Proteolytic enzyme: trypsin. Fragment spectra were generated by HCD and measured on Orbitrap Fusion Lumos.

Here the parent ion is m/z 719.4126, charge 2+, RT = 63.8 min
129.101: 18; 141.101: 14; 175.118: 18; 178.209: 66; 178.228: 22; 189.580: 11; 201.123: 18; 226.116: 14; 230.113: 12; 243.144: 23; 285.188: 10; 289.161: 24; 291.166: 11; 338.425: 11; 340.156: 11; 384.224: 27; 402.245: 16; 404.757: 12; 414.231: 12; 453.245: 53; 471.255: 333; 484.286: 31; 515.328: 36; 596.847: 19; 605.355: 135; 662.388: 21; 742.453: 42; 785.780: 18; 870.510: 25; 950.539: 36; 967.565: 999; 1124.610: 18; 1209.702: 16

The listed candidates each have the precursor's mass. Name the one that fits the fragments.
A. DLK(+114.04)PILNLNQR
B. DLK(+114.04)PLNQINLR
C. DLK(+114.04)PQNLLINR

Choice C (DLK(+114.04)PQNLLINR). Matched b and y ions by option: 7 for A, 9 for B and 11 for C.

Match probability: 0.99
Fragment assignments: 175.118 -> y1 | 201.123 -> a2 | 226.116 -> internal-PQ | 289.161 -> y2 | 402.245 -> y3 | 453.245 -> b3-18 | 471.255 -> b3 | 484.286 -> y8^2 | 515.328 -> y4 | 596.847 -> y9-17^2 | 605.355 -> y9^2 | 742.453 -> y6 | 870.510 -> y7 | 950.539 -> y8-17 | 967.565 -> y8 | 1209.702 -> y9